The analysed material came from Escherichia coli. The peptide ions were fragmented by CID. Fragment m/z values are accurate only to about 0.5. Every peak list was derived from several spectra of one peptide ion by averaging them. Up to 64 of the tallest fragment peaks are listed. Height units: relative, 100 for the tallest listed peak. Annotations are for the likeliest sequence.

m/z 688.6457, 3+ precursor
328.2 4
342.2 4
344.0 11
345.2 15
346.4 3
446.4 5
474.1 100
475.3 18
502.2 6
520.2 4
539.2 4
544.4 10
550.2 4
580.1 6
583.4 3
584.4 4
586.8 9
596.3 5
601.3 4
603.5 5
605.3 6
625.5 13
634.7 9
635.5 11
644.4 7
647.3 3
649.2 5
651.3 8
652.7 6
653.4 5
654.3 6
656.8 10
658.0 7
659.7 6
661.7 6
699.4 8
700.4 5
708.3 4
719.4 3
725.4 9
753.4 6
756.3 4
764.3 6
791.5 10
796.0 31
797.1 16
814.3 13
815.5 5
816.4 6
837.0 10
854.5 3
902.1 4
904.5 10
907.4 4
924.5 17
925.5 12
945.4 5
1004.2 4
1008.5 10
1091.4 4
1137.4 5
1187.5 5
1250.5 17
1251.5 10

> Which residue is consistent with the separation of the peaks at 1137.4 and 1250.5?
gap=113.1; residue=leucine or isoleucine (L/I); residue mass=113.1

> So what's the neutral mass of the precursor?
The neutral mass is 2062.915 Da, from (m/z − 1.00728) × 3.

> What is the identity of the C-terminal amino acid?
R, arginine.

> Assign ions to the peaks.
474.1 is y4+, 344.0 is y6++ +PD, 814.3 is y7+ +K, 651.3 is y11++, 699.4 is y12++ +P, 837.0 is y14++ +FK, 539.2 is b4+, 764.3 is b6+ +KP, 1008.5 is b8+ +ED, 1137.4 is b9+ +E, 1250.5 is b10+ +L, 796.0 is b13++ +KPD, 945.4 is b16++ +PSD, 649.2 is b5-H2O+, 475.3 is y4+ M+1, 1251.5 is b10+ M+1

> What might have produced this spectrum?
M[+15.9949]DEFKPEDELKPDPSDR, probability 99%

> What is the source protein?
Cell division protein DamX (damX, P11557), residues 1 to 17.

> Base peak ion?
The peak at m/z 474.1 comes from y4+, that is, the last 4 residues (PSDR), charge 1+.

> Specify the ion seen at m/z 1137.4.
m/z 1137.4 = b9+; the first 9 residues (MDEFKPEDE), charge 1+.